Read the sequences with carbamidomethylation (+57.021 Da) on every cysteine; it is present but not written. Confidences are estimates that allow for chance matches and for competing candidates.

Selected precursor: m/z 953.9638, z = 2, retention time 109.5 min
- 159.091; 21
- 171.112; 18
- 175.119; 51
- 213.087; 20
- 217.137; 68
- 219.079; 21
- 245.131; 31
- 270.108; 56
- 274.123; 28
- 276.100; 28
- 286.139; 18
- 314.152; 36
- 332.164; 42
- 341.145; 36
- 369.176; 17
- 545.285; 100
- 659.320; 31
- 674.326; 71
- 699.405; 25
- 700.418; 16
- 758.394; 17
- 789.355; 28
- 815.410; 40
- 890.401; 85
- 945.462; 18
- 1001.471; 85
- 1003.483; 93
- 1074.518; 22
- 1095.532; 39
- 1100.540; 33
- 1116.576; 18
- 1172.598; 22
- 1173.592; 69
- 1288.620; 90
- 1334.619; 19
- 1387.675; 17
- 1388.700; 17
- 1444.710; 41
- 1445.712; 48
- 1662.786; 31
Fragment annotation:
175.12	y1 +R
545.29	y5
674.33	y6 +E
789.36	y7 +D
890.40	y8 +T
1003.48	y9 +I
1116.58	y10 +L
1173.59	y11 +G
1288.62	y12 +D
1387.68	y13 +V
1444.71	y14 +G
1662.79	y16 +SM
245.13	b2 +MI
332.16	b3 +S
314.15	b3-H2O
1100.54	b11-H2O
217.14	a2
171.11	int. GL
219.08	int. SM
274.12	int. AMA
276.10	int. SMG
286.14	int. DGL
1445.71	y14+i
Assignment: MISMGVDGLITDEPAMAR (probable)
Modified residues: none
Chemical formula: C79H135N21O27S3
Calculated mass: 1905.8998 Da
Precursor error: +6.9 ppm
Explained intensity: 68%
Bonds covered: 13 of 17
Protein match: Glycerophosphoryl diester phosphodiesterase family protein (SPO0301, Q5LX79)
Species: Ruegeria pomeroyi
Neutral mass: 1905.913 Da
Residues the ladder does not order: M1-I2, P14-A17
Likely interfering peptide: LVGLETVDGSVLPDGAYAVGEGVNANGQR, 3+, precursor 953.15. Ions: y6 659.32, y7 758.39, y8 815.41, y10 1001.47

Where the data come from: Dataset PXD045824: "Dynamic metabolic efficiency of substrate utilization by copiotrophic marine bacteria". Species listed for the study: Alteromonas macleodii and Ruegeria pomeroyi DSS-3. Sample conditions: strain: DSS-3; material: cells; medium: glucose + acetate. Protease: trypsin. Which instrument? Orbitrap Fusion.